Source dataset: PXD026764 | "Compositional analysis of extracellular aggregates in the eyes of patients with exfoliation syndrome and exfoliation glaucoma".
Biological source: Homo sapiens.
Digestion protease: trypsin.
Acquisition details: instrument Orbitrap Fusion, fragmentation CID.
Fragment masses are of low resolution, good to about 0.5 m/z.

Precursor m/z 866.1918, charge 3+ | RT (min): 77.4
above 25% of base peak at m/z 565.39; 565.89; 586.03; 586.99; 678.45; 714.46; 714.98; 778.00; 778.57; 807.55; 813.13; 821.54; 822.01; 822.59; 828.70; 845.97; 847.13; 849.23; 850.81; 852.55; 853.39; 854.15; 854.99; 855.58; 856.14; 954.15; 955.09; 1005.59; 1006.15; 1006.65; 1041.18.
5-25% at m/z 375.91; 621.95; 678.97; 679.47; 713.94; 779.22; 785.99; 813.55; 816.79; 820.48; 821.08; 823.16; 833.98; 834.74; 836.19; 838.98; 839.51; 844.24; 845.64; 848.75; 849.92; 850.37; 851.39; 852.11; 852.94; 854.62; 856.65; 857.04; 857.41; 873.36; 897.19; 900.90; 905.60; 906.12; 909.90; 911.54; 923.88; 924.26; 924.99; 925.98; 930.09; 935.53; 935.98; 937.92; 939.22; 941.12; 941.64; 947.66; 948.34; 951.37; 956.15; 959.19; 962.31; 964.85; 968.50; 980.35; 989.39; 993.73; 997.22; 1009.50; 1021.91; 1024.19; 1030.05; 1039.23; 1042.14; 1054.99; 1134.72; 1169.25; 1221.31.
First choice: [+229.1629]-VSEIK[+229.1629]DILAQSPAAEPLK[+229.1629]
Confidence: firm, 99%
Mods: a TMT 6/10/11-plex tag on the N-terminus, a TMT 6/10/11-plex tag on K5 and a TMT 6/10/11-plex tag on K18
Elemental formula: C109[13C]12H205N24[15N]3O34
Calculated monoisotopic mass: 2595.5456 Da
Explained intensity: 25%
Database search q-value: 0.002
Protein: Laminin subunit beta-1 (LAMB1, P07942)
Protein positions: 1227-1244
Measured neutral mass: 2595.554 Da
Order not shown by the fragments: V1-D6, I7-A9, P12-A14, P16-L17
Interpreted peaks:
- b11(2+), 821.54
- y7, 954.15
- y3, 586.03
- b15(2+), 1006.15
- b10(2+), 778.00
- y7 M+1, 955.09
- b6(2+), 565.89
- y4, 714.98
- b9(2+), 714.46
- y3 M+1, 586.99
- y8, 1041.18
- y9, 1169.25
- y1, 375.91